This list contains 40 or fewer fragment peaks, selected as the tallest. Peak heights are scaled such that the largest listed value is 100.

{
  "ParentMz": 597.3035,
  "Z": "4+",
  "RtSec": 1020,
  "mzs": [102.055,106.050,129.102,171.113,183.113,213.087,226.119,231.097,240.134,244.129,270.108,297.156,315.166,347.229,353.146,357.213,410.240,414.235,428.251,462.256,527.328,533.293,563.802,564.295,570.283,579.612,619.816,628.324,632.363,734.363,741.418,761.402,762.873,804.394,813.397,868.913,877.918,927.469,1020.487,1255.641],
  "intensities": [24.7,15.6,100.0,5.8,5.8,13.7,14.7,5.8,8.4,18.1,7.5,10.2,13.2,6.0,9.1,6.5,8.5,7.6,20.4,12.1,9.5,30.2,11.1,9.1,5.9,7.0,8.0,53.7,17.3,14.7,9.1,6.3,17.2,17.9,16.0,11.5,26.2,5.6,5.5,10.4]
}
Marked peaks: 106.050 is y1; 347.229 is y3; 462.256 is y4; 533.293 is y5; 632.363 is y6; 761.402 is y7; 563.802 is b9^2; 1255.641 is b10; 628.324 is b10^2; 734.363 is b12^2; 762.873 is b13^2; 813.397 is b14^2; 877.918 is b15^2; 1020.487 is b18^2; 240.134 is b2-NH3; 619.816 is b10-NH3^2; 804.394 is b14-H2O^2; 868.913 is b15-H2O^2; 171.113 is internal VA; 213.087 is internal PD; 231.097 is internal TE; 244.129 is internal DK; 270.108 is internal PDG; 315.166 is internal ADK; 357.213 is internal DKI; 414.235 is internal VADK; 428.251 is internal ADKI; 102.055 is imm. E
Candidate: KQKQREEQAEPDGTEVADKIS (near certain)
Explained intensity: 68%; Order taken from the database: K1-A9, P11-D12, K19-I20

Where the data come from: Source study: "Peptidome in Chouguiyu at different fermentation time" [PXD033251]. Origin (species): Siniperca chuatsi. Sample details: material: fermented fish (Chouguiyu); treatment: spontaneous fermentation; time: 8 days fermentation; extract: peptide extract (0.01 M HCl, ethanol deproteinised). Enzyme: none (no digestion step). The fragmentation method was HCD, and the measurements were made on Q Exactive HF.